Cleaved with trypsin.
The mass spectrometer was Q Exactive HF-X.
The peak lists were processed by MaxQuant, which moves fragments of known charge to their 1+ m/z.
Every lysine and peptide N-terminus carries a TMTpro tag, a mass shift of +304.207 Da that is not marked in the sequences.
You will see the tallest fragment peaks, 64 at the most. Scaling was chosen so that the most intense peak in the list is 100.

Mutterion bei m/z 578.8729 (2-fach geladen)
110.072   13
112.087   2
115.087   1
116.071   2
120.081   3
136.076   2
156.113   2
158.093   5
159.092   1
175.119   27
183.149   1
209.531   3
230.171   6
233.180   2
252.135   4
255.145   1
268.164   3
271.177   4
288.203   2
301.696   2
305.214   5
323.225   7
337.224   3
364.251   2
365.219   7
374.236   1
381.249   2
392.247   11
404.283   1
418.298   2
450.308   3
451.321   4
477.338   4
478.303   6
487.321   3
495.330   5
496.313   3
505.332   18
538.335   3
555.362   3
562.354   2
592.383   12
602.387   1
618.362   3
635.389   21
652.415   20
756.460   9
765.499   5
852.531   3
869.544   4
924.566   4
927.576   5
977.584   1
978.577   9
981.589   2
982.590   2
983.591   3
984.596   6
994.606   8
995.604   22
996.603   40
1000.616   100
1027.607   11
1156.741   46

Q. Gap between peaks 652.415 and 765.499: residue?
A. A residue mass of 113.084, that of leucine or isoleucine (L/I), matches the observed gap of 113.084.

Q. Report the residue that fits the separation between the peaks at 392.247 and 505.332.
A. For a gap of 113.085, the match is leucine or isoleucine (L/I), with residue mass 113.084.

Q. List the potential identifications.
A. SLPPGLLR (99%)

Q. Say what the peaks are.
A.
- 112.087: imm. R-NH3
- 158.093: y1-NH3
- 175.119: y1
- 252.135: internal PPG
- 268.164: internal PGL
- 271.177: y2-NH3
- 288.203: y2
- 305.214: whole tag
- 364.251: a1
- 365.219: internal LPPG
- 381.249: internal PGLL
- 392.247: b1
- 477.338: a2
- 478.303: internal PPGLL
- 487.321: b2-H2O
- 505.332: b2
- 538.335: y5-NH3
- 555.362: y5
- 602.387: b3
- 635.389: y6-NH3
- 652.415: y6
- 756.460: b5
- 765.499: y7
- 869.544: b6
- 1156.741: prec

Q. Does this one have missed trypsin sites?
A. Missed sites: 0.

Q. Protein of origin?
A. cGMP-inhibited 3',5'-cyclic phosphodiesterase 3A (PDE3A, Q14432), residues 428 to 435.

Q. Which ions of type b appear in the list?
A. b1, b2, b3, b5 and b6.

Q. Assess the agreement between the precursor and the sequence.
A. Calc. m/z 578.8723, error +1.0 ppm.